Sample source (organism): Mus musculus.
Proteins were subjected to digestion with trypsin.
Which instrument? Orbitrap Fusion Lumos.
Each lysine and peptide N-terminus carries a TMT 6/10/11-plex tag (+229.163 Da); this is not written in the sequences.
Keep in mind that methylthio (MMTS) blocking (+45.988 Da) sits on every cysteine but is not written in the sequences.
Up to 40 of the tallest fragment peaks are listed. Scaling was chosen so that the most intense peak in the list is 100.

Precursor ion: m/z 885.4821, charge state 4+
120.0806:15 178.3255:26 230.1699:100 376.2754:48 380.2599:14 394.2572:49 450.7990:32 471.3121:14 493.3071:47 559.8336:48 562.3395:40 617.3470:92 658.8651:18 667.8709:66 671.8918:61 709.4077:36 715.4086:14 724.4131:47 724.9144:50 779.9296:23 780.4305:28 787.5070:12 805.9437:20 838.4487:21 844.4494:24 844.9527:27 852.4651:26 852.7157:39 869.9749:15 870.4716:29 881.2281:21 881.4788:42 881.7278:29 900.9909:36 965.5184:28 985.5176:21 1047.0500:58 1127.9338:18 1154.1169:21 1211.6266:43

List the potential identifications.
AKELW(diox)DTLYQLETDKFEFGEK, probable, 90%

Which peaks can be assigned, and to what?
376.2754 [y1]; 562.3395 [y3]; 709.4077 [y4]; 838.4487 [y5]; 985.5176 [y6]; 671.8918 [y7 2+]; 779.9296 [y9 2+]; 844.4494 [y10 2+]; 900.9909 [y11 2+]; 787.5070 [b3]; 394.2572 [b3 2+]; 450.7990 [b4 2+]; 559.8336 [b5 2+]; 617.3470 [b6 2+]; 667.8709 [b7 2+]; 724.4131 [b8 2+]; 805.9437 [b9 2+]; 869.9749 [b10 2+]; 658.8651 [b7-H2O 2+]; 715.4086 [b8-H2O 2+]; 881.2281 [p-NH3 4+]; 120.0806 [imm(F)]; 230.1699 [tag ion]; 724.9144 [b8 2+ isotope]; 780.4305 [y9 2+ isotope]; 844.9527 [y10 2+ isotope]; 870.4716 [b10 2+ isotope]; 881.4788 [p-NH3 4+ isotope]; 881.7278 [p-NH3 4+ 2nd isotope]

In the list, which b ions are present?
b3, b4, b5, b6, b7, b8, b9 and b10.

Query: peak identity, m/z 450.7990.
m/z 450.7990 = b4 2+; the first 4 residues (AKEL), charge 2+.

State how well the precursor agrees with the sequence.
Expected m/z 885.4836; deviation -1.7 ppm.

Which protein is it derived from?
Troponin T, fast skeletal muscle (Tnnt3, Q9QZ47), residues 214 to 234.